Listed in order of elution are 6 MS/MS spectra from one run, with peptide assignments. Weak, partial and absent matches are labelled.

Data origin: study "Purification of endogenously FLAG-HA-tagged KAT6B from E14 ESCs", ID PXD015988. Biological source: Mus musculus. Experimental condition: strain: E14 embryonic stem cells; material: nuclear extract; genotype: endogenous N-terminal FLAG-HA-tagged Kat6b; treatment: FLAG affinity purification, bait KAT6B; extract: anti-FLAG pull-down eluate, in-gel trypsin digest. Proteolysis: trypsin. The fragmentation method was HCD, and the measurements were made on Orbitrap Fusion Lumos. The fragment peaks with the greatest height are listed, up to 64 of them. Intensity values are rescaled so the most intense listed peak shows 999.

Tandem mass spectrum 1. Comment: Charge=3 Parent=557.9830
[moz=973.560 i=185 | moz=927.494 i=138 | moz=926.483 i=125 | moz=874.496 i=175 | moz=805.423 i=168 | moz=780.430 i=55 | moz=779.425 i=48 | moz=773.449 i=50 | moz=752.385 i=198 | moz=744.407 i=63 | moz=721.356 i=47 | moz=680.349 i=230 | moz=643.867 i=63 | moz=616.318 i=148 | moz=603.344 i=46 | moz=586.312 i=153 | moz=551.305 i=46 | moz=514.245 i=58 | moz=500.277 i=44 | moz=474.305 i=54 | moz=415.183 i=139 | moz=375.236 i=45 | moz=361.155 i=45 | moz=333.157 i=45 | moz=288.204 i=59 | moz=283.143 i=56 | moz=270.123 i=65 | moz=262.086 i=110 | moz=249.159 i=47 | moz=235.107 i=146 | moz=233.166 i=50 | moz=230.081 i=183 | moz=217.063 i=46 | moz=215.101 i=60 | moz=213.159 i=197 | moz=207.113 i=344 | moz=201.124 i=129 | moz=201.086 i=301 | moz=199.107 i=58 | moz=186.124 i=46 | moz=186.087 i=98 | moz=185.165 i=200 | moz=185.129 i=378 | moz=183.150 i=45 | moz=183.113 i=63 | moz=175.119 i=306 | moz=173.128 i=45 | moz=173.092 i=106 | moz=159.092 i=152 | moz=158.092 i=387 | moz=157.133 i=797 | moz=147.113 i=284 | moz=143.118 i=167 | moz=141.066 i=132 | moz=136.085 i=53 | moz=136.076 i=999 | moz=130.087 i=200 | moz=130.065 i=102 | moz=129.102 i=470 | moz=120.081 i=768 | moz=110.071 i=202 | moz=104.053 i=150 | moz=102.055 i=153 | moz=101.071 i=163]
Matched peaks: 147.113 is y1, 773.449 is y6, 874.496 is y7, 973.560 is y8, 643.867 is y11^2, 185.129 is b2, 129.102 is y1-H2O, 130.087 is y1-NH3, 779.425 is b8-H2O, 157.133 is a2, 415.183 is AEVD internal, 101.071 is immonium Q, 102.055 is immonium E, 780.430 is b8-H2O iso1
Top hit: ALAEVDVVTLEQQKK via the M+1 peak
ID confidence: good
Modified residues: none | Formula: C73H127N19O25 | Protein: WD repeat-containing protein 46 (Wdr46, Q9Z0H1) | Position in protein: 519-533

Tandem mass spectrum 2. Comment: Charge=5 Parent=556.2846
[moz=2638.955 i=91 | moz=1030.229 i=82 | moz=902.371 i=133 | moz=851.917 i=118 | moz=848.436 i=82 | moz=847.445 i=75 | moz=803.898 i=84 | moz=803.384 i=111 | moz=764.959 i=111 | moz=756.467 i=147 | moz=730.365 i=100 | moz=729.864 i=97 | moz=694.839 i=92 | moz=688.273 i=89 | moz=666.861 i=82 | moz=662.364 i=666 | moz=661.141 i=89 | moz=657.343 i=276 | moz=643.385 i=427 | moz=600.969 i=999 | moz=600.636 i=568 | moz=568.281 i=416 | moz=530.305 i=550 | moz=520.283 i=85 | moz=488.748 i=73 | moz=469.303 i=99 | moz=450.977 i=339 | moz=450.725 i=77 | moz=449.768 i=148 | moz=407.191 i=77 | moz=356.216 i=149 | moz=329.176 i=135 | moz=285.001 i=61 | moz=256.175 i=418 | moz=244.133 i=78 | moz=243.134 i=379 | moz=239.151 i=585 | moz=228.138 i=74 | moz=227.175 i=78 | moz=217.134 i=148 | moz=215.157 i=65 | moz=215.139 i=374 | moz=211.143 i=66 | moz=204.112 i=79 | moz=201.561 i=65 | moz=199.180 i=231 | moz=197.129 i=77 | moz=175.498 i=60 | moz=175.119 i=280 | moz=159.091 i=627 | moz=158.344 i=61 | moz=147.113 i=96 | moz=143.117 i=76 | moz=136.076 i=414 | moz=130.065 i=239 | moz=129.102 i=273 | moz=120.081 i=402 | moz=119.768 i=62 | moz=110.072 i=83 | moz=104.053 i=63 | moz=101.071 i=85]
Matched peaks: 175.119 is y1, 520.283 is y4, 657.343 is y5, 329.176 is y5^2, 449.768 is y7^2, 729.864 is y12^2, 803.384 is y13^2, 851.917 is y14^2, 568.281 is y14^3, 600.636 is y15^3, 256.175 is b2, 662.364 is b6, 848.436 is b7, 488.748 is b8^2, 239.151 is b2-NH3, 120.081 is b2-NH3^2, 217.134 is b4-NH3^2, 530.305 is b5-NH3, 407.191 is PPPD internal, 688.273 is PPFAC(cam)D internal, 101.071 is immonium Q, 110.072 is immonium H, 159.091 is immonium W, 600.969 is y15^3 iso1, 730.365 is y12^2 iso1
Top hit: VRPPPDWQPPFAC(cam)DVDKLHFTPR via the M+2 peak
ID confidence: firm
Modified residues: carbamidomethylation on C13 | Formula: C128H187N35O33S | Protein: Lysine-specific demethylase 5B (Kdm5b, Q80Y84) | Position in protein: 64-86

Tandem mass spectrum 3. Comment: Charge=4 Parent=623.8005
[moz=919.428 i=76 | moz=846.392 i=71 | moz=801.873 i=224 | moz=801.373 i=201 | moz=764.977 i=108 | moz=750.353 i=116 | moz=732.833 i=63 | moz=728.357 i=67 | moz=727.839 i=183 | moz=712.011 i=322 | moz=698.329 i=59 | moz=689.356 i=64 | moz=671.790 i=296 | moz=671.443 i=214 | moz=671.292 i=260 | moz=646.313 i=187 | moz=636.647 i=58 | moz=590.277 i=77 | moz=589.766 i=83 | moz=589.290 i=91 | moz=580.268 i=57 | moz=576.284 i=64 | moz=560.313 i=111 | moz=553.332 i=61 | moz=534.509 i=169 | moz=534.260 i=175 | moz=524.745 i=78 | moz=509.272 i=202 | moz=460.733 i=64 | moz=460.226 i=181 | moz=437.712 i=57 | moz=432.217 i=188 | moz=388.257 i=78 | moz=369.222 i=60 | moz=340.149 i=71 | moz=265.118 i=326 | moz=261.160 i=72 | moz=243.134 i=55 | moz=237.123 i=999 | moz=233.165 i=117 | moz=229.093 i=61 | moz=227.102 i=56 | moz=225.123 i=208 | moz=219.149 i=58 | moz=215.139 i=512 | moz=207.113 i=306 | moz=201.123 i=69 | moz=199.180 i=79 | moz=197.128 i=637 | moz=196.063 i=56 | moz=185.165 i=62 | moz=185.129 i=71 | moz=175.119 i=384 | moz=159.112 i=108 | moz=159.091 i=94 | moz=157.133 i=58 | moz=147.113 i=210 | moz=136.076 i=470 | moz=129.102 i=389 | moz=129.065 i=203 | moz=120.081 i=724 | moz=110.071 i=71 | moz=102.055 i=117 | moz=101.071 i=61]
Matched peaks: 175.119 is y1, 432.217 is y4, 560.313 is y5, 689.356 is y6, 460.226 is y8^2, 524.745 is y9^2, 636.647 is y16^3, 712.011 is y18^3, 534.260 is y18^4, 750.353 is y19^3, 243.134 is b2, 801.373 is y7-NH3, 580.268 is y10-H2O^2, 225.123 is b2-H2O, 340.149 is b3-H2O, 102.055 is a1, 215.139 is a2, 120.081 is immonium F, 534.509 is y18^4 iso1
Top hit: EIDPENFKDIIEETEEKAADR via the M+1 peak
ID confidence: good
Modified residues: none | Formula: C106H167N27O42 | Protein: Small subunit processome component 20 homolog (Utp20, Q5XG71) | Position in protein: 2413-2433

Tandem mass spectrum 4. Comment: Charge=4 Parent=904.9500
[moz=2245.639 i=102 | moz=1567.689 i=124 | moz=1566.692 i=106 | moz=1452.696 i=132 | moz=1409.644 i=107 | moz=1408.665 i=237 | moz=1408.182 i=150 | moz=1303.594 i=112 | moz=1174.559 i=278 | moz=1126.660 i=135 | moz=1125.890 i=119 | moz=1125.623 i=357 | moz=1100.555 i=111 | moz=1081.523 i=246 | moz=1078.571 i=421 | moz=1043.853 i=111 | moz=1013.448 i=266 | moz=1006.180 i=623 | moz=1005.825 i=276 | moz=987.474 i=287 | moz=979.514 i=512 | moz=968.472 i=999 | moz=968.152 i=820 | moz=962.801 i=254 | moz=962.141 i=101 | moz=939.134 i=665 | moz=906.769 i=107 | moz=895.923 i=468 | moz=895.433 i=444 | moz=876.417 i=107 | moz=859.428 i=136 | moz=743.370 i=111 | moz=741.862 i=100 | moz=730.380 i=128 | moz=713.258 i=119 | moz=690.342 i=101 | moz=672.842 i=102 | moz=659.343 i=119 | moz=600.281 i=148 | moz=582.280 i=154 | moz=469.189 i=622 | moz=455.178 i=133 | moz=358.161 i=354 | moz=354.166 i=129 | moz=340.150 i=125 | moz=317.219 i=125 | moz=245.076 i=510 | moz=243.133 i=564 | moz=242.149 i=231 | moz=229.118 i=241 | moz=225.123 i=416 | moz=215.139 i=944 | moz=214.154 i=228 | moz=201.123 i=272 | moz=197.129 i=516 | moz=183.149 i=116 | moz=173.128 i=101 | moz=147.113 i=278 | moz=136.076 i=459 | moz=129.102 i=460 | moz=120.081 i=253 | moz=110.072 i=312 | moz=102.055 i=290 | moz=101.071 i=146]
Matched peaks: 147.113 is y1, 690.342 is y5, 876.417 is y7, 1013.448 is y8, 906.769 is y23^3, 1408.182 is y24^2, 939.134 is y24^3, 968.152 is y25^3, 1005.825 is y26^3, 243.133 is b2, 600.281 is b5, 129.102 is y1-H2O, 225.123 is b2-H2O, 354.166 is b3-H2O, 469.189 is b4-H2O, 582.280 is b5-H2O, 102.055 is a1, 215.139 is a2, 340.150 is LED-H2O internal, 358.161 is LED internal, 101.071 is immonium Q, 110.072 is immonium H, 136.076 is immonium Y
Top hit: ELEDLLSPLEESVKEQSGTIYLQHADEEREK via the M+2 peak
ID confidence: tentative
Next best: ELEDLLSPLEESVKEQSGTIYLQ(deam)HADEEREK via the M+1 peak (speculative); ELEDLLSPLEESVKEQ(deam)SGTIYLQHADEEREK via the M+1 peak (speculative)
The extra dalton could be deamidation or an isotope peak.
Protein: Nuclear pore glycoprotein p62 (Nup62, Q63850) | Position in protein: 406-436

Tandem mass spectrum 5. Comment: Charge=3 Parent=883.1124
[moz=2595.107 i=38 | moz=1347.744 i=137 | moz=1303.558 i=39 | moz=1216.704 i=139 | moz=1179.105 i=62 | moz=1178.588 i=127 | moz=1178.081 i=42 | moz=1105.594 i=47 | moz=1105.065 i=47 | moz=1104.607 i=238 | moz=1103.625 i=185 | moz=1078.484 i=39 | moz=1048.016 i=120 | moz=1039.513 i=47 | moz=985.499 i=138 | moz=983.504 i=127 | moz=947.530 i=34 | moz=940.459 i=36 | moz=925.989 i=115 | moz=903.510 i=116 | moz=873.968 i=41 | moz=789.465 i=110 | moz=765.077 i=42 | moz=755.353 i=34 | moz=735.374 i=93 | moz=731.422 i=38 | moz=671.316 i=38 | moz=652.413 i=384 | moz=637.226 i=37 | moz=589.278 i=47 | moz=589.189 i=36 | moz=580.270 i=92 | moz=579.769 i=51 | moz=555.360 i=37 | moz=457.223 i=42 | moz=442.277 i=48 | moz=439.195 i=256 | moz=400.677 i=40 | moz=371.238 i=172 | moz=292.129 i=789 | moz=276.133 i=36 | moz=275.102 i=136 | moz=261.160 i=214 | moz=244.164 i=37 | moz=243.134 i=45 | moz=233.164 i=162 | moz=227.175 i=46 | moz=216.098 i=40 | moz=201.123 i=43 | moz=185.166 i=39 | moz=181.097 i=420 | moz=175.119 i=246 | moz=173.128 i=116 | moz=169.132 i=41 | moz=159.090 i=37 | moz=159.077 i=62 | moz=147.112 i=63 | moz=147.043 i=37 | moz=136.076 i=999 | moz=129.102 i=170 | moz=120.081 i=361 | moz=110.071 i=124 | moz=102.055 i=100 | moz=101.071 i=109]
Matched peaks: 175.119 is y1, 371.238 is y3, 442.277 is y4, 555.360 is y5, 652.413 is y6, 789.465 is y7, 903.510 is y8, 1103.625 is y10, 1216.704 is y11, 1347.744 is y12, 925.989 is y17^2, 983.504 is y18^2, 1048.016 is y19^2, 1178.081 is y21^2, 292.129 is b2, 439.195 is b3, 873.968 is y16-NH3^2, 1039.513 is y19-NH3^2, 275.102 is b2-NH3, 173.128 is SL-CO internal, 201.123 is SL internal, 233.164 is FL-CO internal, 243.134 is LE internal, 261.160 is FL internal, 276.133 is QF internal, 101.071 is immonium Q, 102.055 is immonium E, 110.071 is immonium H, 120.081 is immonium F, 136.076 is immonium Y, 1178.588 is y21^2 iso1
Top hit: YQFLEDSDTSLMLSLNHPLAPVR via the M+1 peak
ID confidence: firm
Modified residues: none | Formula: C118H184N30O37S | Protein: HEAT repeat-containing protein 1 (Heatr1, G3X9B1) | Position in protein: 473-495

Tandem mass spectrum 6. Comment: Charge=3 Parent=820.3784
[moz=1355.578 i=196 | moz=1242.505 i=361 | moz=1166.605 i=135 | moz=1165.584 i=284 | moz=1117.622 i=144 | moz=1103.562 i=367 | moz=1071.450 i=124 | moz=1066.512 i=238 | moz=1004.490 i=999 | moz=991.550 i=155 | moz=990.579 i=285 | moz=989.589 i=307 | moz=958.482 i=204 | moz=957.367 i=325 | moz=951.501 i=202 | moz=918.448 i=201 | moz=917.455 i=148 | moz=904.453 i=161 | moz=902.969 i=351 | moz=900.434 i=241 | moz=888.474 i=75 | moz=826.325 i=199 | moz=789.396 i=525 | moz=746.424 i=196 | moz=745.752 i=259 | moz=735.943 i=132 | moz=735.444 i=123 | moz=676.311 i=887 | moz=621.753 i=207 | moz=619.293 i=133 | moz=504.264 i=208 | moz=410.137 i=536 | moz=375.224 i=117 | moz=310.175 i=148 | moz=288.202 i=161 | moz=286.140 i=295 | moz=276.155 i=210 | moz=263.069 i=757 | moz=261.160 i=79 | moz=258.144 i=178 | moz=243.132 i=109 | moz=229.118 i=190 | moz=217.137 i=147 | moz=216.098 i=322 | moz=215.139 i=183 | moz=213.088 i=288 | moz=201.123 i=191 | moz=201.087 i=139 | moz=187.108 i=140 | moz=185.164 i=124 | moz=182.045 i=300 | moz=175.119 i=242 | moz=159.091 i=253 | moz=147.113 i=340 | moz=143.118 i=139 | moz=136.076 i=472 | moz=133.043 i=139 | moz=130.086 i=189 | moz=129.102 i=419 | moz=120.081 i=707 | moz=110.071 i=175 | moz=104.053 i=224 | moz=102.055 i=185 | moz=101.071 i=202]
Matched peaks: 147.113 is y1, 276.155 is y2, 375.224 is y3, 504.264 is y4, 619.293 is y5, 676.311 is y6, 789.396 is y7, 917.455 is y8, 1004.490 is y9, 1103.562 is y10, 826.325 is b6, 957.367 is b7, 1242.505 is b10, 621.753 is b10^2, 1355.578 is b11, 129.102 is y1-H2O, 130.086 is y1-NH3, 258.144 is y2-H2O, 900.434 is y8-NH3, 286.140 is IDG internal, 101.071 is immonium Q, 102.055 is immonium E, 104.053 is immonium M, 110.071 is immonium H, 133.043 is immonium C(cam), 159.091 is immonium W
Top hit: WNHDC(cam)LMIDGLVSQLGDEVEK via the M+1 peak
ID confidence: firm
Modified residues: carbamidomethylation on C5 | Formula: C105H164N28O36S2 | Protein: Protein ELYS (Ahctf1, Q8CJF7) | Position in protein: 718-738